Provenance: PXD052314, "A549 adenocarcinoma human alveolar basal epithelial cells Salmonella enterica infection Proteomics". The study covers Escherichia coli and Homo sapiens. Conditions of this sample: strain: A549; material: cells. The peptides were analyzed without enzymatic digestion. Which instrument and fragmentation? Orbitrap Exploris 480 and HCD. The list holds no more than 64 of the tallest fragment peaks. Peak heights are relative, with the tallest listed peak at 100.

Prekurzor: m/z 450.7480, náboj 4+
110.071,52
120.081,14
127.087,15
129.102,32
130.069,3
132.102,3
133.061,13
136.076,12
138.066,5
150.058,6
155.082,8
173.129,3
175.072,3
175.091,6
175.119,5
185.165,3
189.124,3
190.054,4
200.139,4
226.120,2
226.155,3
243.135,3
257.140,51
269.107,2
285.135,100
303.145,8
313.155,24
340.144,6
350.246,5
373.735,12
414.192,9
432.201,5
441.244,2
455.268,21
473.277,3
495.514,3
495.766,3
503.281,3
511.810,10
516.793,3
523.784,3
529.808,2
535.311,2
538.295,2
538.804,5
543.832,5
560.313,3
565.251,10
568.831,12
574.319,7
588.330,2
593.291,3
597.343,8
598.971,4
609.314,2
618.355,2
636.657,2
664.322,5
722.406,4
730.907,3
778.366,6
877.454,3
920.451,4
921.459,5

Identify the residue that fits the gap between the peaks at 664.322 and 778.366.
Between the peaks lies a gap of 114.044, matching asparagine (N), for which the residue mass is 114.043.

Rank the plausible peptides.
AMHPQVNIYSVTRKR, 0.99

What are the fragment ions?
110.071 (immonium H) | 136.076 (immonium Y) | 175.091 (a2) | 175.119 (y1) | 340.144 (b3) | 373.735 (y6^2) | 455.268 (y7^2) | 511.810 (y8^2) | 560.313 (y9-17^2) | 565.251 (b5) | 568.831 (y9^2) | 664.322 (b6) | 722.406 (y12-17^2) | 778.366 (b7)

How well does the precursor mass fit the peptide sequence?
The theoretical m/z is 450.7479, which gives an error of +0.2 ppm.

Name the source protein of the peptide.
Fascin (FSCN1, Q16658, Homo sapiens), residues 137 to 151.